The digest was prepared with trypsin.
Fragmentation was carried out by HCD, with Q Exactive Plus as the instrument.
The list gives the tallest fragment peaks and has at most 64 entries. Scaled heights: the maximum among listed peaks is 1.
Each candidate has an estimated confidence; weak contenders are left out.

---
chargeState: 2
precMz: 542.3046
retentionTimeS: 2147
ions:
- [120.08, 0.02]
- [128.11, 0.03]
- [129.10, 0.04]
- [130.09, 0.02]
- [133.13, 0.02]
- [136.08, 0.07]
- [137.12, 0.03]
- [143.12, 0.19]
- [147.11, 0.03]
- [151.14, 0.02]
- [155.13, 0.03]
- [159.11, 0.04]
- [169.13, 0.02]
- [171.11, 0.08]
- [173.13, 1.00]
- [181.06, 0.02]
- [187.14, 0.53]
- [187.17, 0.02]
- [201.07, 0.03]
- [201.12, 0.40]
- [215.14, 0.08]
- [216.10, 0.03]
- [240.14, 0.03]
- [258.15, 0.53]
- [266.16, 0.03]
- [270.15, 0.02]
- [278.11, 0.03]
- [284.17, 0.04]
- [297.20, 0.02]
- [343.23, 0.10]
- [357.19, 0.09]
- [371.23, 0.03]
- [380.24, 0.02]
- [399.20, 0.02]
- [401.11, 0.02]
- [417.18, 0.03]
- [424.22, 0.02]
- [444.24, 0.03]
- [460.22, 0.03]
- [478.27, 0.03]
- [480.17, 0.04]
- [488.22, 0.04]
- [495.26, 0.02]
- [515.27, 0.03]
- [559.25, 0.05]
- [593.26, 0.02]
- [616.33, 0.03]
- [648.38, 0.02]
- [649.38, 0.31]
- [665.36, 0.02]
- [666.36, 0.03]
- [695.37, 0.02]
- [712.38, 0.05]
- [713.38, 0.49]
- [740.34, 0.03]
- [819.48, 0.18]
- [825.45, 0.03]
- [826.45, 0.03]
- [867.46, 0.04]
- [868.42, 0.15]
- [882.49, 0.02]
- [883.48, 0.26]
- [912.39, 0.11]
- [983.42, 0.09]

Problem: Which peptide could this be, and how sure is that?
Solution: TVGLPTAM[Oxidation]AAK[Label:13C(6)15N(2)]
ID confidence: confident

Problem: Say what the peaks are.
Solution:
173.13  a(2)
258.15  b(3)
713.38  y(7)
201.12  b(2)
649.38  y(7)-CH4SO
883.48  y(9)
143.12  internal GL-CO
819.48  y(9)-CH4SO
343.23  a(4)
357.19  y(7)++
171.11  internal GL
559.25  internal PTAM[Oxidation]AA
488.22  internal PTAM[Oxidation]A
137.12  y(1)-H2O
417.18  internal PTAM[Oxidation]
616.33  y(6)
240.14  b(3)-H2O
155.13  y(1)
444.24  y(4)
515.27  y(5)
371.23  b(4)
297.20  y(3)
695.37  y(7)-H2O
380.24  y(4)-CH4SO
270.15  internal PTA